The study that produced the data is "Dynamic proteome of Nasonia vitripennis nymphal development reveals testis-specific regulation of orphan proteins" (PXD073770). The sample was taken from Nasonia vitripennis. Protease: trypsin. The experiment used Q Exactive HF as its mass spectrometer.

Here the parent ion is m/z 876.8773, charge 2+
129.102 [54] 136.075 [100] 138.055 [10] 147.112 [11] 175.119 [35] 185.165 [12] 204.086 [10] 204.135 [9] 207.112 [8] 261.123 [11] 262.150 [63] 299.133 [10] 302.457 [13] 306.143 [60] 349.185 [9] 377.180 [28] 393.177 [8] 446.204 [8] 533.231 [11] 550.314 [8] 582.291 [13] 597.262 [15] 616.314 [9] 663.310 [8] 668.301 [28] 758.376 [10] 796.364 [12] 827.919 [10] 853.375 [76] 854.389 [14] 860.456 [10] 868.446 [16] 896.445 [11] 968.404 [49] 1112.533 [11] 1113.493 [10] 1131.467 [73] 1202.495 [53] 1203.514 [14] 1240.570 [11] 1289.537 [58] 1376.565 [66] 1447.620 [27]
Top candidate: AAYASSAYDGQAGYDSR (0.99)
Modified residues: none; Molecular formula: C74H105N21O29; Protein's organism: Nasonia vitripennis; Observed mass: 1751.740 Da; Residues whose order the peaks leave open: A1-Y3, G13-Y14
Fragment matches:
129.102 [54](none) 136.075 [100](imm Y) 138.055 [10](none) 147.112 [11](none) 175.119 [35](y1) 185.165 [12](none) 204.086 [10](none) 204.135 [9](none) 207.112 [8](none) 261.123 [11](none) 262.150 [63](y2) 299.133 [10](none) 302.457 [13](none) 306.143 [60](b3) 349.185 [9](a4) 377.180 [28](b4) 393.177 [8](internal-AYAS) 446.204 [8](b5-H2O) 533.231 [11](b6-H2O) 550.314 [8](none) 582.291 [13](none) 597.262 [15](y5) 616.314 [9](none) 663.310 [8](none) 668.301 [28](y6) 758.376 [10](none) 796.364 [12](y7) 827.919 [10](none) 853.375 [76](y8) 854.389 [14](none) 860.456 [10](none) 868.446 [16](none) 896.445 [11](none) 968.404 [49](y9) 1112.533 [11](none) 1113.493 [10](none) 1131.467 [73](y10) 1202.495 [53](y11) 1203.514 [14](none) 1240.570 [11](none) 1289.537 [58](y12) 1376.565 [66](b14) 1447.620 [27](y14)